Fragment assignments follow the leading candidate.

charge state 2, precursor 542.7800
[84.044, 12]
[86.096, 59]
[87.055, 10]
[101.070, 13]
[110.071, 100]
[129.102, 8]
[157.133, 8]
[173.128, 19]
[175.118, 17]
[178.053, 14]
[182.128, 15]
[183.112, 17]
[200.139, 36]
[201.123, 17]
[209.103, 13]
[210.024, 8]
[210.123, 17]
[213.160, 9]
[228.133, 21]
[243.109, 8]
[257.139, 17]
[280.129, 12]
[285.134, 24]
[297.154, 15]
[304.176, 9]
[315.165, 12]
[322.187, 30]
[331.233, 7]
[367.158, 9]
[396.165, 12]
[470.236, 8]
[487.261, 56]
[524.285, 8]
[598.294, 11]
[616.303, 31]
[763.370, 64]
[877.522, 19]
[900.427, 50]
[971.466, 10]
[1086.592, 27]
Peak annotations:
| m/z | ion |
|---|---|
| 110.07 | imm(H) |
| 763.37 | y6+ |
| 86.10 | imm(L/I) |
| 487.26 | y4+ |
| 900.43 | y7+ |
| 616.30 | y5+ |
| 322.19 | b3+ |
| 285.13 | int(HF) |
| 257.14 | int(HF-CO) |
| 175.12 | y1+ |
| 101.07 | imm(Q) |
| 209.10 | int(AH) |
| 84.04 | imm(E-H2O) |
| 598.29 | b5+ |
| 971.47 | y8+ |
| 304.18 | b3-H2O+ |
| 157.13 | a2+ |
| 470.24 | y4-NH3+ |
Sequence: LAHFEPSQR
Assignment confidence: very high, 99%
Modified residues: none; Elemental formula: C48H73N15O14; Calculated monoisotopic mass: 1083.5461 Da; Error: -0.6 ppm; Explained intensity: 62%; Backbone bonds with an ion: 6 of 8; Taxon: Mus musculus; Measured neutral mass: 1083.545 Da

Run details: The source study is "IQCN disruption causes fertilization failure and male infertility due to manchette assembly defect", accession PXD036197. The specimen is from Mus musculus. The sample: strain: C57BL/6J; material: testis; time: 8 weeks of age; extract: calmodulin immunoprecipitation eluate. Digestion was done with trypsin. The peptides were measured on Q Exactive HF. Where isotope peaks gave a fragment's charge, it was converted to its singly charged m/z.